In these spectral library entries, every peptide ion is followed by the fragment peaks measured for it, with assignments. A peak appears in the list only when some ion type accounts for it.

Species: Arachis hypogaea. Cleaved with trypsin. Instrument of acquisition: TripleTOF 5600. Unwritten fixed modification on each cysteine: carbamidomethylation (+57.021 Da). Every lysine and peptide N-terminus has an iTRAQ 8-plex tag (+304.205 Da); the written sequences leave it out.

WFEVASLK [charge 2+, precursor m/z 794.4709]
305.210; 53 "intact tag" / 451.326; 92 "y1" / 463.296; 51 "a1" /
491.289; 100 "b1" / 767.394; 72 "b3" / 937.512; 40 "b5" /
950.569; 30 "y6" / 1006.545; 44 "b6-18" / 1097.661; 36 "y7"
P(correct): 0.99

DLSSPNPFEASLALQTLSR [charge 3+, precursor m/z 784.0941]
175.120; 34 "y1" / 245.128; 18 "y2-17" / 305.215; 21 "intact tag" /
420.242; 57 "b1" / 533.323; 28 "b2" / 689.388; 29 "b4-18" /
707.399; 22 "b4" / 717.421; 26 "y6" / 788.463; 45 "y7" /
901.558; 29 "y8" / 918.493; 100 "b6" / 1059.615; 28 "y10" /
1188.650; 23 "y11"
P(correct): 0.99

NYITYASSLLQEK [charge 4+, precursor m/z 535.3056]
136.077; 96 "imm. Y" / 305.213; 45 "intact tag" / 419.256; 77 "b1" /
451.319; 100 "y1" / 554.318; 32 "a2" / 580.363; 22 "y2" /
582.315; 97 "b2" / 691.397; 16 "y3-17" / 695.416; 15 "b3" /
708.415; 25 "y3" / 778.454; 11 "b4-18" / 796.437; 13 "b4"
P(correct): 0.99